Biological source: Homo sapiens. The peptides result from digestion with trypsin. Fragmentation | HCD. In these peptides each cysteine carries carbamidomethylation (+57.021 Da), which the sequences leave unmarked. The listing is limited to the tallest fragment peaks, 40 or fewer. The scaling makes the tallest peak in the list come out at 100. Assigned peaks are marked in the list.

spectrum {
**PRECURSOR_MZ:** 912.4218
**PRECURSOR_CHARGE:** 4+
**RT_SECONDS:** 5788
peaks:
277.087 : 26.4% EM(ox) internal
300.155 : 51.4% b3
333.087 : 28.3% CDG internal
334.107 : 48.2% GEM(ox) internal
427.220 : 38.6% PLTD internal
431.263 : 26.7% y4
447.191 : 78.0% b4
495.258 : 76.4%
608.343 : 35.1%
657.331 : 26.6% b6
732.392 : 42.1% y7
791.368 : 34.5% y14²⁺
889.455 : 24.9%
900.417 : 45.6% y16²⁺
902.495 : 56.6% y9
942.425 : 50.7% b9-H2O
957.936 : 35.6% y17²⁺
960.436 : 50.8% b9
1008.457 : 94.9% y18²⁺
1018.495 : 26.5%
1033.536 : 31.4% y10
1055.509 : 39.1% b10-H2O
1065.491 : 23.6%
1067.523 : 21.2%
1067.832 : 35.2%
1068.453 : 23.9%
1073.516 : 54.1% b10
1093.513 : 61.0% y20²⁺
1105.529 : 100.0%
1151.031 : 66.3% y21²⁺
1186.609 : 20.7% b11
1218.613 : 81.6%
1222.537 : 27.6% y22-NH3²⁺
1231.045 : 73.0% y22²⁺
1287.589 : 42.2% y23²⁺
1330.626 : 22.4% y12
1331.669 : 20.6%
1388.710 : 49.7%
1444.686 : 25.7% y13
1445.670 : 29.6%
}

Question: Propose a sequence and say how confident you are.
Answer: IGEM(ox)PLTDSILCDGLTDAFHNCHMGITAENVAK
Conf.: 0.99
Lower-ranked matches: none close

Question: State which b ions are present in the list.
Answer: b3, b4, b6, b9, b10 and b11.

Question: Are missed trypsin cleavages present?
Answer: Missed cleavages: none.

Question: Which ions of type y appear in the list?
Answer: y4, y7, y9, y10, y12, y13, y14, y16, y17, y18, y20, y21, y22 and y23.

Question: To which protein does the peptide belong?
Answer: Acetyl-CoA acetyltransferase, cytosolic (ACAT2, Q9BWD1), residues 137 to 169.